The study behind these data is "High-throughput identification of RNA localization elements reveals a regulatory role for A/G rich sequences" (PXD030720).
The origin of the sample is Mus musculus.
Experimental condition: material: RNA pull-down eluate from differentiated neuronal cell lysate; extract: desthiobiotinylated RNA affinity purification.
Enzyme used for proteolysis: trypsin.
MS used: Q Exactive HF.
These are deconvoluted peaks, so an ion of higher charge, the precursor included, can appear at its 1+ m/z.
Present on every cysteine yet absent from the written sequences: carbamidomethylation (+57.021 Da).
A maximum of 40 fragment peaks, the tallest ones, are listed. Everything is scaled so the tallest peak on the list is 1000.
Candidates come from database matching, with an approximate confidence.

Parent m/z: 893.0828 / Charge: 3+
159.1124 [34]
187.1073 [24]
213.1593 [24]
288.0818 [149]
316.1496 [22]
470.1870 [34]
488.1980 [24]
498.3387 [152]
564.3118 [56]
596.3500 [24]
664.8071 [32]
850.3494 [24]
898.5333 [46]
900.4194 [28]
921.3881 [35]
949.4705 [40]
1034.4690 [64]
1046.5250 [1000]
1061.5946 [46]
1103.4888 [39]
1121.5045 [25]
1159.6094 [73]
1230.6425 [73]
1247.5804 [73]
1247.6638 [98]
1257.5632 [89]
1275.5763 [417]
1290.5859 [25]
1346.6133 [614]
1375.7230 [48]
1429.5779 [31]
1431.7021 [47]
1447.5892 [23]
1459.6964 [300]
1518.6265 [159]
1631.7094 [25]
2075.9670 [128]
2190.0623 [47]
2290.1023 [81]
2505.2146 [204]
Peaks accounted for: 596.3500 y5, 1290.5859 y11, 2190.0623 y20, 2505.2146 y23 +DVT, 288.0818 b3 +DGD, 488.1980 b5 +VT, 470.1870 b5-H2O, 1257.5632 b13-NH3
Assignment: DGDVTITN(+0.98)DGATILSM(+15.99)MDVDHQIAK (confidence 40%) / anything else (confidence 60%)